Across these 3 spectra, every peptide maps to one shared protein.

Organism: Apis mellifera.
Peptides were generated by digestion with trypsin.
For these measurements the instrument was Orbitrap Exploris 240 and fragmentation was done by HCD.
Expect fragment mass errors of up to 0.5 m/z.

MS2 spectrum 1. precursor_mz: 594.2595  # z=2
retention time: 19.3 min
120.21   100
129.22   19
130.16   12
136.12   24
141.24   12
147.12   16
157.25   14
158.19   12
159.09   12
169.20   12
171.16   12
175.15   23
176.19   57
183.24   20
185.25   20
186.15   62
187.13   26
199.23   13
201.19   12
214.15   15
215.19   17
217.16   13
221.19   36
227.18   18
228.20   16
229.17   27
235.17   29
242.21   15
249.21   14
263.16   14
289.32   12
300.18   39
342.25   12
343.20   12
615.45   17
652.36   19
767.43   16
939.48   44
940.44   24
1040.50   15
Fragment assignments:
* 175.15 = y1 +R
* 652.36 = y4 +QWY
* 767.43 = y5 +D
* 939.48 = y7 +GD
* 1040.50 = y8 +T
* 249.21 = b2 +FT
* 157.25 = y1-H2O
* 221.19 = a2
* 136.12 = Y immonium
* 159.09 = W immonium
* 940.44 = y7 iso1
Peptide call: FTGDDQWYR
Certainty: very high, 99%

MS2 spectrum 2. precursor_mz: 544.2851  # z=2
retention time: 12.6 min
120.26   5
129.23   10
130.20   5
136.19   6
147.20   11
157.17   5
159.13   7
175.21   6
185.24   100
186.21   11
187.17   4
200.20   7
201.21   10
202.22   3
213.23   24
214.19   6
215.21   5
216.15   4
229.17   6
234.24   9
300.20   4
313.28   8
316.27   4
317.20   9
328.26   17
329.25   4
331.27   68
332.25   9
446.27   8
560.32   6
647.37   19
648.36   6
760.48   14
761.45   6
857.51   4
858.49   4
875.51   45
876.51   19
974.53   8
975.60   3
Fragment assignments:
* 147.20 = y1 +K
* 234.24 = y2 +S
* 331.27 = y3 +P
* 446.27 = y4 +D
* 560.32 = y5 +N
* 647.37 = y6 +S
* 760.48 = y7 +L
* 875.51 = y8 +D
* 974.53 = y9 +V
* 213.23 = b2 +LV
* 328.26 = b3 +D
* 129.23 = y1-H2O
* 313.28 = y3-H2O
* 857.51 = y8-H2O
* 858.49 = y8-NH3
* 185.24 = a2
* 300.20 = a3
* 648.36 = y6 iso1
* 761.45 = y7 iso1
* 876.51 = y8 iso1
* 975.60 = y9 iso1
Peptide call: LVDLSNDPSK
Certainty: very high, 99%

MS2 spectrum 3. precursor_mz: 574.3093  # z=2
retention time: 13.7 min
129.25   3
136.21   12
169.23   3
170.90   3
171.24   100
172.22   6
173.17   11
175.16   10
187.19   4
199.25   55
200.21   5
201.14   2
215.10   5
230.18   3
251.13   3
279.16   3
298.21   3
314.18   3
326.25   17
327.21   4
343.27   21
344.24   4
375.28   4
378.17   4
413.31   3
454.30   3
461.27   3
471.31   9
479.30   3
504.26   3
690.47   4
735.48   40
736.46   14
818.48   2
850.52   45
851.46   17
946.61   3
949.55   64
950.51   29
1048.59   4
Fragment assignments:
* 175.16 = y1 +R
* 343.27 = y3 +PA
* 471.31 = y4 +Q
* 735.48 = y6 +YT
* 850.52 = y7 +D
* 949.55 = y8 +V
* 1048.59 = y9 +V
* 199.25 = b2 +VV
* 298.21 = b3 +V
* 413.31 = b4 +D
* 326.25 = y3-NH3
* 454.30 = y4-NH3
* 171.24 = a2
* 136.21 = Y immonium
* 736.46 = y6 iso1
* 851.46 = y7 iso1
* 950.51 = y8 iso1
Peptide call: VVVDYTQPAR
Certainty: very high, 99%

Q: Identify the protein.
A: Staphylococcal nuclease domain-containing protein 1 (LOC552259, A0A7M7R8D2).

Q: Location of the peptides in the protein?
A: VVVDYTQPAR (404-413), LVDLSNDPSK (485-494), FTGDDQWYR (725-733).

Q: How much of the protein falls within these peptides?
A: 29 of 892 amino acid residues (3%).